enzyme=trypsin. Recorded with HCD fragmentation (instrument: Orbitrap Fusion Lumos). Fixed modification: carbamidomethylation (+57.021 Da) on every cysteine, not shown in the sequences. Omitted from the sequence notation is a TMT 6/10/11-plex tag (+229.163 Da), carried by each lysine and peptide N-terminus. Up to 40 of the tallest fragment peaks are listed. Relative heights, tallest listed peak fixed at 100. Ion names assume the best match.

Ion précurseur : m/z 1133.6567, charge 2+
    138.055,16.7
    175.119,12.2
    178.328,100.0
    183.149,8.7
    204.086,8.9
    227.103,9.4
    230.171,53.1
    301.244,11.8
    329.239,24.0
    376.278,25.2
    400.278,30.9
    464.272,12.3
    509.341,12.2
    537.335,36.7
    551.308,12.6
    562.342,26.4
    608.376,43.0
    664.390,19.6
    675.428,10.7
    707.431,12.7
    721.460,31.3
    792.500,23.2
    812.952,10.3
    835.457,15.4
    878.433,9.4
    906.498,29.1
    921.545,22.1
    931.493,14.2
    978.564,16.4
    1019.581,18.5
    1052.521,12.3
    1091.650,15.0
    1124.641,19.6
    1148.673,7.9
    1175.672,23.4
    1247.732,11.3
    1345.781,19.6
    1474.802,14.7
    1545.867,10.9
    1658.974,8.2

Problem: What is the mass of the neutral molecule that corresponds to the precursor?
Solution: Result 2265.299 Da; calc: (m/z − 1.00728) × 2.

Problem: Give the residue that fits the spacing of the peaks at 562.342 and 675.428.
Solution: Subtraction gives 113.086, which matches the residue mass of leucine or isoleucine (L/I) (113.084).

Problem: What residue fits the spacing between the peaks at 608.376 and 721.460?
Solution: It works out to 113.084, which fits leucine or isoleucine (L/I) (residue mass 113.084).

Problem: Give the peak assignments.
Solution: 230.171 [tag ion], 301.244 [a1], 329.239 [b1], 376.278 [y1], 400.278 [b2], 509.341 [a3], 537.335 [b3], 562.342 [y3], 608.376 [b4], 664.390 [y11-18^2], 675.428 [y4], 707.431 [b13-18^2], 721.460 [b5], 792.500 [b6], 835.457 [y5], 906.498 [y6], 921.545 [b7], 978.564 [b8], 1019.581 [y7], 1091.650 [b9], 1148.673 [b10], 1175.672 [y9], 1247.732 [b11], 1345.781 [y11], 1545.867 [y13]

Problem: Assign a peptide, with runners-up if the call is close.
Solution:
* VAHALAEGLGVIACIGEK - confident

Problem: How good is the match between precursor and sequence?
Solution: The calculated m/z equals 1133.6533; accordingly, the error equals +3.0 ppm.